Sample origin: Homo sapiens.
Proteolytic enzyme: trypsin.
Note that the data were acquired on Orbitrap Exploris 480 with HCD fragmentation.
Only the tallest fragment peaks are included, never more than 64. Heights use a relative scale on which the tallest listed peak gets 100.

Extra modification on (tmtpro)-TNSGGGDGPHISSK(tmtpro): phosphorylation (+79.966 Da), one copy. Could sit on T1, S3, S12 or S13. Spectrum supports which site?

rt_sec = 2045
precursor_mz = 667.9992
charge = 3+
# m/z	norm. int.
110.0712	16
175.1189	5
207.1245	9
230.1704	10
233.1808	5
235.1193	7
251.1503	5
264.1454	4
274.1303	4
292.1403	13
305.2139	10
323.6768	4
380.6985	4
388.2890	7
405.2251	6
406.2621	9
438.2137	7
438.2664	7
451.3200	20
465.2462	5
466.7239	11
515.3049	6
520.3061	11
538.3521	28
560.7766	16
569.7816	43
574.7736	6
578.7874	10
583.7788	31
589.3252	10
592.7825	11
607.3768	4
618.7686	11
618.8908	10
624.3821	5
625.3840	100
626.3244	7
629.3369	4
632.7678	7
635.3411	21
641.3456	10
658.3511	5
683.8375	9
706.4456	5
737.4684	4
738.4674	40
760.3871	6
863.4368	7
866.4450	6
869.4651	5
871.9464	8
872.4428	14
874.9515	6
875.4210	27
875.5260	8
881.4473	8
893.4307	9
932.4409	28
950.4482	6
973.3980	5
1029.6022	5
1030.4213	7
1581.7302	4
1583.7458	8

The modification is assigned to S3: (tmtpro)-TNS(ph)GGGDGPHISSK(tmtpro). S3, not T1, is consistent with b1 at 406.2621 and b2 at 520.3061. Fits S3, not S12: y3 at 625.3840, y4 at 738.4674 and y5 at 875.5260. There is a fit between y2 at 538.3521, y3 at 625.3840 and y4 at 738.4674 and S3, and none between y2 at 538.3521, y3 at 625.3840 and y4 at 738.4674 and S13.

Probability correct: 99%
Peaks accounted for: 110.0712 = imm(H) | 207.1245 = int PH-CO | 235.1193 = int PH | 251.1503 = int HI | 292.1403 = int GPH | 305.2139 = intact tag | 405.2251 = int GPHI | 406.2621 = b1 | 438.2664 = y5 2+ | 451.3200 = y1 | 515.3049 = y7 2+ | 520.3061 = b2 | 538.3521 = y2 | 583.7788 = b10-H3PO4 2+ | 589.3252 = b3-H3PO4 | 607.3768 = y3-H2O | 625.3840 = y3 | 632.7678 = b10 2+ | 635.3411 = precursor-H3PO4 3+ | 658.3511 = y11 2+ | 683.8375 = b12-H3PO4 2+ | 738.4674 = y4 | 760.3871 = b6-H3PO4 | 875.4210 = b7-H3PO4 | 875.5260 = y5 | 932.4409 = b8-H3PO4 | 973.3980 = b7 | 1029.6022 = y7 | 1030.4213 = b8